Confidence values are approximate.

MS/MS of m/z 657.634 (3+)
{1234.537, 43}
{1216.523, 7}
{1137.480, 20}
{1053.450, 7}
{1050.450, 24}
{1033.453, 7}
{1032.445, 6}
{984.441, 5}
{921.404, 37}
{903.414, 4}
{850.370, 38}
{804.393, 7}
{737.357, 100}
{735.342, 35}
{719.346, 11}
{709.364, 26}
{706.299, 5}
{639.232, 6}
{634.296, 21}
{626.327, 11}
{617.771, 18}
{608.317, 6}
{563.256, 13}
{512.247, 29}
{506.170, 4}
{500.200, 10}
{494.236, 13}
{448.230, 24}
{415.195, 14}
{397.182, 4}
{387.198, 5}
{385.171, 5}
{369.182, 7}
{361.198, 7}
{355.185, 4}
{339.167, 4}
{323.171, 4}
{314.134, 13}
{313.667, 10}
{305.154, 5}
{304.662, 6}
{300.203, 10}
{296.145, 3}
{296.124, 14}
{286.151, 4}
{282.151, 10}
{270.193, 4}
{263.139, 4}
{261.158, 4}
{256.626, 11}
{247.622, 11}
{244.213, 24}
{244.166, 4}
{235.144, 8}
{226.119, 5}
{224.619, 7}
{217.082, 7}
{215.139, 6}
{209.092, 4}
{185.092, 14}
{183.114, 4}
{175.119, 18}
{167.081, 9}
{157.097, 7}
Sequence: EREPPQPSEADTADSWR, probability 0.99
Matched intensity: 80%
Bond coverage: 15 of 16
Taxon: Entamoeba histolytica
Neutral mass: 1969.880 Da
Matched peaks: y1+ 175.119, y2+ 361.198, y3+ 448.230, y3++ 224.619, y4+ 563.256, y5+ 634.296, y6+ 735.342, y7+ 850.370, y8+ 921.404, y9+ 1050.450, y10+ 1137.480, y11+ 1234.537, y11++ 617.771, b2+ 286.151, b3+ 415.195, b4+ 512.247, b4++ 256.626, b5++ 305.154, b6+ 737.357, b6++ 369.182, y9-H2O+ 1032.445, y11-H2O+ 1216.523, b3-H2O+ 397.182, b4-H2O+ 494.236, b4-H2O++ 247.622, b5-H2O++ 296.145, b6-H2O+ 719.346, b9-NH3+ 1033.453, a3+ 387.198, a6+ 709.364, int. PS-CO 157.097, int. PS-H2O 167.081, int. PS 185.092, int. SE 217.082, int. PQ 226.119, int. PSE-H2O 296.124, int. PSE 314.134, int. PPQ 323.171, int. PSEA 385.171, int. PSEAD 500.200

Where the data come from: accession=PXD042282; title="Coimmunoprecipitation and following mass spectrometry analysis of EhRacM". This one is from Entamoeba histolytica HM-1:IMSS. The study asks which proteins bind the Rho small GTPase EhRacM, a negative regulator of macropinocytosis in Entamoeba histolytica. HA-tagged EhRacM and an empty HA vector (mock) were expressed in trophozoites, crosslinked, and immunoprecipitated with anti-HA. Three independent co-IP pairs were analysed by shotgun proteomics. Conditions of this sample: strain: HM-1:IMSS; material: trophozoites; genotype: HA-EhRacM overexpression; treatment: DSP crosslinking; medium: BIS medium; extract: anti-HA co-immunoprecipitation eluate. Digestion: trypsin. Source instrument: Orbitrap Fusion Lumos.